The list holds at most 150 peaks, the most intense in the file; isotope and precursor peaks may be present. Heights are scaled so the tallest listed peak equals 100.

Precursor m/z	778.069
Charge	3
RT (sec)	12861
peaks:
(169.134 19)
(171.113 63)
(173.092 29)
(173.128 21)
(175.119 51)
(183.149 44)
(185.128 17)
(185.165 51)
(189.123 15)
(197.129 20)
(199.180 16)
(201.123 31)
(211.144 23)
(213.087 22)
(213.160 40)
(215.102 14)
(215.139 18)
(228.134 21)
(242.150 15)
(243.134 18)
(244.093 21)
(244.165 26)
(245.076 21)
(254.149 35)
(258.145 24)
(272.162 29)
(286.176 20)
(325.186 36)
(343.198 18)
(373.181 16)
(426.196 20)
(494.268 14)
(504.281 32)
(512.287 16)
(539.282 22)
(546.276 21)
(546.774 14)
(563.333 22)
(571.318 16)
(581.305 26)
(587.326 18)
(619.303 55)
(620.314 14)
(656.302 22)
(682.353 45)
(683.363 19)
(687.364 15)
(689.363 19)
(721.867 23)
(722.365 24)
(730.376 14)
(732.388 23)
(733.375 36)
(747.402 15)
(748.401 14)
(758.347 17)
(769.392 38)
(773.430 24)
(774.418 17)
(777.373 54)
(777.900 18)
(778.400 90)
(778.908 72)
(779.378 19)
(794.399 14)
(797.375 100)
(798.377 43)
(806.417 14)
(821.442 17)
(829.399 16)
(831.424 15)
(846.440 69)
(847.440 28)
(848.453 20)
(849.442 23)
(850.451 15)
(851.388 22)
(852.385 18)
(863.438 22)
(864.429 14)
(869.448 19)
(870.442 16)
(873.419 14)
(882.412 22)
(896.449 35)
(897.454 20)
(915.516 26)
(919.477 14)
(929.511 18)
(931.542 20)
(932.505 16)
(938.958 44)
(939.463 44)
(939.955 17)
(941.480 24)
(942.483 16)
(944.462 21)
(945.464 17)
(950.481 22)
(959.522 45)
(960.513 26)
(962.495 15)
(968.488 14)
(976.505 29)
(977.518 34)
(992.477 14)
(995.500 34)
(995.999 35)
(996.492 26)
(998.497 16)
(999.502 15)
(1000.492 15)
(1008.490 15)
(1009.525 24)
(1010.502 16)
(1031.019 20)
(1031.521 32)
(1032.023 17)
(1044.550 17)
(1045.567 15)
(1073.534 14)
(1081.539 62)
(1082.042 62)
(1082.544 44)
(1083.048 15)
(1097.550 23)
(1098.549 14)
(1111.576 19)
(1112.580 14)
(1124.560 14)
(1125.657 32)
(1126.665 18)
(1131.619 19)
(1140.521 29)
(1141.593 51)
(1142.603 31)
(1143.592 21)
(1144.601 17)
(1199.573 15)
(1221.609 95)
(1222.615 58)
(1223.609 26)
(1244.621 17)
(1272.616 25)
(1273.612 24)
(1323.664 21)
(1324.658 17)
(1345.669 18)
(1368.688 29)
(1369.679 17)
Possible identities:
  AVTALLEEHFPDLVDTSFTAR | high
Monoisotopic mass: 2331.1747 Da | Backbone bonds with an ion: 15 of 20 | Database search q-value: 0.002 | Measured neutral mass: 2331.185 Da | Specificity: one end was not made by the enzyme
Peaks accounted for: 797.375 is y7, 1221.609 is y11, 171.113 is b2, 1082.042 is y19(2+) M+1, 1081.539 is y19(2+), 1222.615 is y11 M+1, 175.119 is y1, 682.353 is y6, 939.463 is y16(2+) M+1, 938.958 is y16(2+), 1082.544 is y19(2+) M+2, 798.377 is y7 M+1, 325.186 is b4-H2O, 896.449 is y8, 254.149 is b3-H2O, 995.999 is y17(2+) M+1, 995.500 is y17(2+), 1031.521 is y18(2+) M+1, 272.162 is b3, 1368.688 is y12, 244.165 is a3, 1223.609 is y11 M+2, 581.305 is y5, 996.492 is y17(2+) M+2, 1009.525 is y9, 882.412 is y15(2+), 1323.664 is b12, 1031.019 is y18(2+), 286.176 is internal TAL, 897.454 is y8 M+1, 1111.576 is b10, 343.198 is b4, 1032.023 is y18(2+) M+2, 1324.658 is b12 M+1, 1083.048 is y19(2+) M+3, 1112.580 is b10 M+1, 873.419 is y15-H2O(2+), 1124.560 is y10, 494.268 is y4

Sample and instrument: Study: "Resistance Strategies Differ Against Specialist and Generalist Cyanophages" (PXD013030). Sample details: organism: Synechococcus; treatment: cyanophage infection. The proteins underwent trypsin digestion. The spectra come from Q Exactive, and fragmentation was by HCD.